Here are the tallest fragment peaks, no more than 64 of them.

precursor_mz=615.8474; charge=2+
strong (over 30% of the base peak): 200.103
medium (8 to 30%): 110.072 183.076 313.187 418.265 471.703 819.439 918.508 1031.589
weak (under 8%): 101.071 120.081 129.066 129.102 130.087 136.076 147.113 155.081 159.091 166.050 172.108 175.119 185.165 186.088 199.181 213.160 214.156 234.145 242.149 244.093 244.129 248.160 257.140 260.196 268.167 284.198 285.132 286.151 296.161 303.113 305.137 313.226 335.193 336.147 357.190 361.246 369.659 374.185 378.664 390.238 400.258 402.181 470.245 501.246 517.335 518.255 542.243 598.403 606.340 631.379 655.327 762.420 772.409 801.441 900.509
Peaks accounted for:
mz,ion
101.071,Q immonium
129.102,y1-H2O+
130.087,y1-NH3+
147.113,y1+
172.108,a2+
183.076,b2-NH3+
185.165,internal IV-CO
200.103,b2+
213.160,internal IV
214.156,internal QI-CO
242.149,internal QI
260.196,y2+
296.161,b3-NH3+
303.113,internal GMN
313.187,b3+
361.246,y3+
400.258,y4-H2O+
402.181,internal VGMN
418.265,y4+
517.335,y5+
631.379,y6+
762.420,y7+
819.439,y8+
918.508,y9+
1031.589,y10+
Best hit: AQIVGMNVGTLK (almost certain)
Modifications: none | Mass error: +0.0 ppm | Explained intensity: 70% | Backbone bonds with an ion: 10 of 11 | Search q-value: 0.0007

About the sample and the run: The protease used was trypsin. The peptide ions were fragmented by HCD; the mass spectrometer was Q Exactive HF.